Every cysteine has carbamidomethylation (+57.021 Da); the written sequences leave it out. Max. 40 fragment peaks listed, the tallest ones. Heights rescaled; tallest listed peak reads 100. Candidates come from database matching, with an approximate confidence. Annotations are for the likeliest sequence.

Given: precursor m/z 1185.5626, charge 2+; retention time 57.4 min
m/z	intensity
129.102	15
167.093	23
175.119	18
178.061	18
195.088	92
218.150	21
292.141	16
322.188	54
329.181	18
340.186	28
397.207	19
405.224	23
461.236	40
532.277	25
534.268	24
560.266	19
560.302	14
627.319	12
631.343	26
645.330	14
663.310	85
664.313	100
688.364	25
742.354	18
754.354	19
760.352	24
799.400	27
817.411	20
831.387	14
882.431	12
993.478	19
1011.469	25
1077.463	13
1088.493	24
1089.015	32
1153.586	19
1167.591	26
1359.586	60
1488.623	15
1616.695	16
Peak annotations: 129.102 is y1-18, 167.093 is a2, 195.088 is b2, 218.150 is y2, 292.141 is b3, 329.181 is y3-18, 340.186 is PLE internal, 397.207 is PLEG internal, 405.224 is b4, 461.236 is y4, 534.268 is b5, 560.302 is y5, 631.343 is y6, 663.310 is b12^2+, 688.364 is PLEGYK internal, 754.354 is b7, 993.478 is b9-18
Proposed peptide: GHPLEGYKEPCGGLEDAVNEAK
Probability: 0.99
Mass error: +6.3 ppm
Matched intensity: 46%
Backbone bonds with an ion: 10 of 21
Protein match: Collagen alpha-1(VI) chain (COL6A1, P12109)
Position in protein: 159-180
Species: Homo sapiens
Neutral mass: 2369.111 Da

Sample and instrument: Organism of origin: Homo sapiens. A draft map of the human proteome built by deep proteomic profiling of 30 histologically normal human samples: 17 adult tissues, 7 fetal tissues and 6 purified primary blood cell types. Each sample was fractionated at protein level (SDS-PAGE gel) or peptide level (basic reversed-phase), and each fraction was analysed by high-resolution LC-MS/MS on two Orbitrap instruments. For these spectra the fragmentation method was HCD.